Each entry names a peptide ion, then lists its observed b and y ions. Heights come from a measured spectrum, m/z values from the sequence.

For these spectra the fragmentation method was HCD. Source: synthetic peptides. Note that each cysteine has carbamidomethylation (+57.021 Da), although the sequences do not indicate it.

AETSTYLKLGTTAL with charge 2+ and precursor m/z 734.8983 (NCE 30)
mz[132.10]=160 "y1";
mz[201.09]=1000 "b2";
mz[203.14]=310 "y2";
mz[302.13]=390 "b3";
mz[304.19]=70 "y3";
mz[389.17]=40 "b4";
mz[462.26]=30 "y5";
mz[490.29]=60 "y9++";
mz[504.27]=150 "b9++";
mz[575.34]=180 "y6";
mz[653.28]=40 "b6";
mz[703.43]=540 "y7";
mz[766.36]=60 "b7";
mz[816.52]=540 "y8";
mz[979.58]=480 "y9";
mz[1007.54]=80 "b9";
mz[1064.56]=60 "b10";
mz[1080.63]=240 "y10";
mz[1167.66]=200 "y11";
mz[1268.71]=170 "y12"

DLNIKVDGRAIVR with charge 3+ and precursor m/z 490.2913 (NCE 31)
mz[175.12]=87 "y1";
mz[229.12]=130 "b2";
mz[336.22]=1000 "y6++";
mz[343.16]=188 "b3";
mz[393.73]=43 "y7++";
mz[443.27]=188 "y8++";
mz[456.25]=29 "b4";
mz[458.31]=29 "y4";
mz[507.31]=623 "y9++";
mz[563.86]=348 "y10++";
mz[620.88]=594 "y11++";
mz[683.41]=43 "b6";
mz[798.44]=116 "b7"

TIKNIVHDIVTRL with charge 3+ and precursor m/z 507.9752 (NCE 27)
mz[132.10]=40 "y1";
mz[215.14]=130 "b2";
mz[389.25]=40 "y3";
mz[403.75]=130 "b7++";
mz[427.25]=230 "y7++";
mz[457.28]=20 "b4";
mz[461.26]=200 "b8++";
mz[476.78]=40 "y8++";
mz[488.32]=140 "y4";
mz[517.80]=50 "b9++";
mz[533.32]=30 "y9++";
mz[567.34]=10 "b10++";
mz[570.36]=60 "b5";
mz[590.35]=210 "y10++";
mz[601.40]=140 "y5";
mz[654.39]=1000 "y11++";
mz[669.43]=80 "b6";
mz[695.91]=10 "b12++";
mz[710.94]=30 "y12++";
mz[716.43]=220 "y6";
mz[853.49]=70 "y7";
mz[952.56]=20 "y8"

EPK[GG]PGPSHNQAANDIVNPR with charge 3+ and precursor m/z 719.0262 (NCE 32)
mz[175.12]=20 "y1";
mz[243.15]=20 "y4++";
mz[272.17]=140 "y2";
mz[386.21]=100 "y3";
mz[469.24]=230 "b3";
mz[485.28]=190 "y4";
mz[598.37]=230 "y5";
mz[606.31]=20 "y11++";
mz[629.30]=20 "b11++";
mz[674.84]=50 "y12++";
mz[713.39]=180 "y6";
mz[766.88]=150 "y14++";
mz[795.39]=190 "y15++";
mz[827.44]=350 "y7";
mz[835.90]=170 "b15++";
mz[843.92]=1000 "y16++";
mz[898.47]=370 "y8";
mz[964.99]=40 "y17++";
mz[969.51]=250 "y9";
mz[1097.57]=100 "y10";
mz[1211.61]=110 "y11";
mz[1348.67]=40 "y12";
mz[1435.70]=20 "y13"

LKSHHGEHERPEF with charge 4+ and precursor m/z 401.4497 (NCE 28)
mz[166.09]=300 "y1";
mz[233.64]=40 "b4++";
mz[242.19]=50 "b2";
mz[302.17]=20 "b5++";
mz[309.49]=70 "b8+++";
mz[334.15]=20 "y8+++";
mz[352.51]=10 "b9+++";
mz[379.84]=280 "y9+++";
mz[392.18]=80 "y3";
mz[395.20]=40 "b7++";
mz[404.54]=70 "b10+++";
mz[407.70]=190 "y6++";
mz[425.53]=150 "y10+++";
mz[454.54]=700 "y11+++";
mz[463.73]=60 "b8++";
mz[466.28]=60 "b4";
mz[472.22]=20 "y7++";
mz[479.90]=370 "b12+++";
mz[497.24]=1000 "y12+++";
mz[500.73]=220 "y8++";
mz[548.28]=100 "y4";
mz[569.26]=520 "y9++";
mz[637.79]=110 "y10++";
mz[677.33]=230 "y5";
mz[681.30]=270 "y11++";
mz[814.38]=60 "y6";
mz[943.43]=20 "y7";
mz[1000.45]=60 "y8";
mz[1137.51]=20 "y9"